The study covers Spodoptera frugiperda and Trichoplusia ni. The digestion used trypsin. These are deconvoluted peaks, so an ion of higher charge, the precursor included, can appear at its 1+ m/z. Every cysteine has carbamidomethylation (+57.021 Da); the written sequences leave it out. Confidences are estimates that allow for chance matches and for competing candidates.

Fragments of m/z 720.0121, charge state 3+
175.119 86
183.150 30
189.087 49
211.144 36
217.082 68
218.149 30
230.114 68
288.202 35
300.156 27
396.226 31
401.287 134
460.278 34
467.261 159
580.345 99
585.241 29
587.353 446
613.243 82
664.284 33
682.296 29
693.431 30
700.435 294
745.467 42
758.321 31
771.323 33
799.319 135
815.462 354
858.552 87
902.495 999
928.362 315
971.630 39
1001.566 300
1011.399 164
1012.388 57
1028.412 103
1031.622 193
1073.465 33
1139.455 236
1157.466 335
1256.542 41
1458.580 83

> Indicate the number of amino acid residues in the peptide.
Number of residues: 18.

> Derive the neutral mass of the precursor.
It comes to 2157.014 Da, via (m/z − 1.00728) × 3.

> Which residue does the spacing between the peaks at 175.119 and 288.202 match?
Peak-to-peak difference 113.083; matches leucine or isoleucine (L/I), residue mass 113.084.

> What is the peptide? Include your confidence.
DTMQHWETQVSDIADIIR
Certainty: 99%

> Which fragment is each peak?
y8 = 902.495, y5 = 587.353, y7 = 815.462, b9 = 1157.466, b7 = 928.362, y9 = 1001.566, y6 = 700.435, b9-H2O = 1139.455, b8-H2O = 1011.399, b6 = 799.319, y3 = 401.287, y1 = 175.119, b12 = 1458.580, b5 = 613.243, TQ internal = 230.114, b2 = 217.082, b8-NH3 = 1012.388, a2 = 189.087, b10 = 1256.542, y2 = 288.202, a6 = 771.323, a5 = 585.241, DIA internal = 300.156

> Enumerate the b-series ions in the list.
b2, b5, b6, b7, b9, b10 and b12.

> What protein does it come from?
non-specific serine/threonine protein kinase (LOC118276640, A0A9R0DZ51, Spodoptera frugiperda), residues 832 to 849; it is shared, with other genes numbering 1.